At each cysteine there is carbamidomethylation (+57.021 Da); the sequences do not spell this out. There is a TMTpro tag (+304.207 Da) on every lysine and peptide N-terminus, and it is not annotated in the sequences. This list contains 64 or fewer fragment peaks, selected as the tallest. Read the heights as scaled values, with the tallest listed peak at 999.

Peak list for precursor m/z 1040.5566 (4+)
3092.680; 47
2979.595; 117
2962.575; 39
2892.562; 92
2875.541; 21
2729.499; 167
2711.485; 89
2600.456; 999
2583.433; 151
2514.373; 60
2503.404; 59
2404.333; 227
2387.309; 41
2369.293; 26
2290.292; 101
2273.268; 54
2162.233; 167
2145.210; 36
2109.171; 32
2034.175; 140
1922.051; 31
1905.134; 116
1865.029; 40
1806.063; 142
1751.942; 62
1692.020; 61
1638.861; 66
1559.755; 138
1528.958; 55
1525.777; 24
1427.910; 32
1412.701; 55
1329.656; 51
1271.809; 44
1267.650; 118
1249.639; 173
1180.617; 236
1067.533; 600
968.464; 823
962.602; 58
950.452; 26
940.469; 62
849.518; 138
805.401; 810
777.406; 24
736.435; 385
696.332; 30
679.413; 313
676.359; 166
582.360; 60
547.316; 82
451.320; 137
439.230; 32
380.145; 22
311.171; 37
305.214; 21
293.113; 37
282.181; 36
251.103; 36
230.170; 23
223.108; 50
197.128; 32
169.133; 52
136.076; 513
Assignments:
y20: 2600.456
b6: 968.464
b5: 805.401
b7: 1067.533
imm. Y: 136.076
y4: 736.435
y3: 679.413
b8: 1180.617
y18: 2404.333
b9-H2O: 1249.639
y16: 2162.233
y21: 2729.499
b4: 676.359
y20-NH3: 2583.433
y13: 1806.063
y15: 2034.175
b11: 1559.755
y5: 849.518
y1: 451.320
b9: 1267.650
y23: 2979.595
y14: 1905.134
y17: 2290.292
y22: 2892.562
y21-H2O: 2711.485
b3: 547.316
a6: 940.469
y12: 1692.020
y2: 582.360
y19: 2503.404
y6: 962.602
b10-H2O: 1412.701
y11: 1528.958
y17-NH3: 2273.268
int. PV-CO: 169.133
int. SY-CO: 223.108
y24: 3092.680
y9: 1271.809
y18-NH3: 2387.309
y23-NH3: 2962.575
int. EY: 293.113
int. PVN: 311.171
int. SY: 251.103
y16-NH3: 2145.210
y10: 1427.910
int. PV: 197.128
int. PVNQ: 439.230
int. PVNQQE: 696.332
b6-H2O: 950.452
a5: 777.406
int. SYE: 380.145
intact tag: 305.214
y22-NH3: 2875.541
Top hit: GGQEEYVLSYEPVNQQEVNYTRPVIILGPMK
Probability: 0.99
Next best: nothing close
Elemental formula: C175[13C]14H298N42[15N]4O56S
Calculated monoisotopic mass: 4158.1957 Da
Mass error: +0.4 ppm
Explained intensity: 95%
Backbone bonds with an ion: 26 of 30
Precursor neutral mass: 4158.197 Da
Stretches of unproven order: G1-Q3, P23-I25

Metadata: Origin (species): Rattus norvegicus. Recorded for this sample: material: hippocampus; time: aged (70 weeks old at start); tmt mix: ethanol gavage and water gavage rats; fraction: 4. Cleaved with trypsin. The instrument in this experiment was Q Exactive HF.